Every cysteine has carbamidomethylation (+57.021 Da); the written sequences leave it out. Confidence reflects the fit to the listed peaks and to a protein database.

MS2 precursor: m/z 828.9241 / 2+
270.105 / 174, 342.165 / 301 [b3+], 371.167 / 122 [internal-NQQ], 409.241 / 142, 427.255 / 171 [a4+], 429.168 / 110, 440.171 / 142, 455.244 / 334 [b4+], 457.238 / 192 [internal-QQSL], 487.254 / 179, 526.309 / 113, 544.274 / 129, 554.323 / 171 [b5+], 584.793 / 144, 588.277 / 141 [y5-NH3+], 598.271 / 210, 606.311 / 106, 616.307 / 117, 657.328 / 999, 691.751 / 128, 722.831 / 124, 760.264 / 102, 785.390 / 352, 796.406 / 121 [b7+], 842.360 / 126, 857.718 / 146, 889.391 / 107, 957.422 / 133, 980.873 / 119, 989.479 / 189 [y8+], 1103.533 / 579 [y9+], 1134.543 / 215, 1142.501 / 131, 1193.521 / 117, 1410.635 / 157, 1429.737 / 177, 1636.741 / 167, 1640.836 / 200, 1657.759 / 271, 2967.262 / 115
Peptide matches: {"(+26.02)-VTDLVNQQQSLEEK": "tentative"}
Precursor neutral mass: 1655.834 Da

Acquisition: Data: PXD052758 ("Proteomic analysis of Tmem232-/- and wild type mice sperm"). The origin of the sample is Mus musculus. The sample was digested using trypsin. The instrument was timsTOF Pro. Where isotope peaks gave a fragment's charge, it was converted to its singly charged m/z.